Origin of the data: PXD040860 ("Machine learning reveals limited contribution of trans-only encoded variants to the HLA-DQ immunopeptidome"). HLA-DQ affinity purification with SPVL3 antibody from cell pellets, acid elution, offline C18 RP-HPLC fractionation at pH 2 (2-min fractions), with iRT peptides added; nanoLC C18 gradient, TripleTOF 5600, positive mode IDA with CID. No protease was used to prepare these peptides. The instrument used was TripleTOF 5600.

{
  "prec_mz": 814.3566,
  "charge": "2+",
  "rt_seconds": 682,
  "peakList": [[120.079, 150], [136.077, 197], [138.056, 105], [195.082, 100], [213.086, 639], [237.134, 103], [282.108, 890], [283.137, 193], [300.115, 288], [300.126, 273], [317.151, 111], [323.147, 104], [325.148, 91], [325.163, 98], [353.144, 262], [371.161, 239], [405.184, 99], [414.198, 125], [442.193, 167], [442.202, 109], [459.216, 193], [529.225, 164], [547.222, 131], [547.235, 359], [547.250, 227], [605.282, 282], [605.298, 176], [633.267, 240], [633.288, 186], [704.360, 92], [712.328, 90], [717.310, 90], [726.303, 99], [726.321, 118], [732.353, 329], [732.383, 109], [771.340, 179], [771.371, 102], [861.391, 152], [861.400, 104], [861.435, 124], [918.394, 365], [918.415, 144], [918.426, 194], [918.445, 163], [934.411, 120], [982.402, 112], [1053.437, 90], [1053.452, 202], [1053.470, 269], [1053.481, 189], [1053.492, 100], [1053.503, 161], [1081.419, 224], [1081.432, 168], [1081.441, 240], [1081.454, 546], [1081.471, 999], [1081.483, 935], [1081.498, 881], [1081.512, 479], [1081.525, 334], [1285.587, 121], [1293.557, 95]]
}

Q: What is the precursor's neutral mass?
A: It is 1626.699 Da, since (m/z − 1.00728) × 2 gives that value.

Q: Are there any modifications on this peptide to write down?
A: No reportable modification.

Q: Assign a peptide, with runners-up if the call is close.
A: FYQGHVEGYPDSAAS
Match probability: 99%

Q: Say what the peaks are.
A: 120.079 [immonium F], 136.077 [immonium Y], 282.108 [int PDS-H2O], 283.137 [a2], 300.115 [int PDS], 317.151 [y4-H2O], 323.147 [int QGH], 371.161 [int PDSA], 442.193 [int PDSAA], 529.225 [y6-H2O], 547.235 [y6], 605.282 [a5], 633.288 [b5], 704.360 [a6], 717.310 [b13-H2O²⁺], 726.321 [b13²⁺], 732.353 [b6], 861.391 [b7], 918.415 [b8], 1053.481 [a9], 1081.471 [b9], 1293.557 [b11]

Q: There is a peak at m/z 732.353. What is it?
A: The signal at m/z 732.353 corresponds to b6, namely the first 6 residues (FYQGHV), charge 1+.